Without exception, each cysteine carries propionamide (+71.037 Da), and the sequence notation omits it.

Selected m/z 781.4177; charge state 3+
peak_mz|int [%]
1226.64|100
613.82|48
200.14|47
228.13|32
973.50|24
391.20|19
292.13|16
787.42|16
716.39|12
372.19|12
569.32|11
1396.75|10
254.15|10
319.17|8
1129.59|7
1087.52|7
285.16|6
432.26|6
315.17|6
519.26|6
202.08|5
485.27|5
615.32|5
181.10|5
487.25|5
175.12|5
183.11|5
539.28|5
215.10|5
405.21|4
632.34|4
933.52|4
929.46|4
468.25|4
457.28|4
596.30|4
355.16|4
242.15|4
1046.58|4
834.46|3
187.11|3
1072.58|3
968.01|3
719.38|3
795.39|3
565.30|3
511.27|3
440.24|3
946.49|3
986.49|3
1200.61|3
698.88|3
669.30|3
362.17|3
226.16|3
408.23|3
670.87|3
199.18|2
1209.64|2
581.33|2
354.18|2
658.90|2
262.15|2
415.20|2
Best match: NLYQLSNLGIPGVWAFHIGSR
Match confidence: 0.99
Close rivals: none
Modifications: none | Calculated mass: 2341.2331 Da | Backbone bonds with an ion: 17 of 20 | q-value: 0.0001
Ion assignments: {"175.12": "y1", "200.14": "a2", "202.08": "internal-SN", "228.13": "b2", "242.15": "internal-QL", "254.15": "internal-PGV", "262.15": "y2", "285.16": "internal-NLG", "292.13": "internal-YQ", "315.17": "internal-LSN", "319.17": "y3", "372.19": "internal-SNLG", "391.20": "b3", "405.21": "internal-LYQ", "432.26": "y4", "487.25": "y8++", "511.27": "internal-PGVWA", "519.26": "b4", "565.30": "y10++", "569.32": "y5", "613.82": "y11++", "615.32": "b5-NH3", "632.34": "b5", "698.88": "y13++", "716.39": "y6", "719.38": "b6", "787.42": "y7", "929.46": "b8-NH3", "946.49": "b8", "968.01": "y18-NH3++", "973.50": "y8", "986.49": "b9-NH3", "1072.58": "y9", "1129.59": "y10", "1226.64": "y11", "1396.75": "y13"}

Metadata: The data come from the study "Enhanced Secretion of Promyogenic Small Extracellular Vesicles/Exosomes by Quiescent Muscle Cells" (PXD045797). In terms of species, the sample is from Mus musculus. Sample details: strain: C2C12A2 myoblast subclone; material: small extracellular vesicles (exosomes) from culture supernatant; extract: ultracentrifugation exosome pellet, SDS-PAGE in-gel trypsin digest. Cleaved with trypsin. Measured on Orbitrap Exploris 240 (HCD).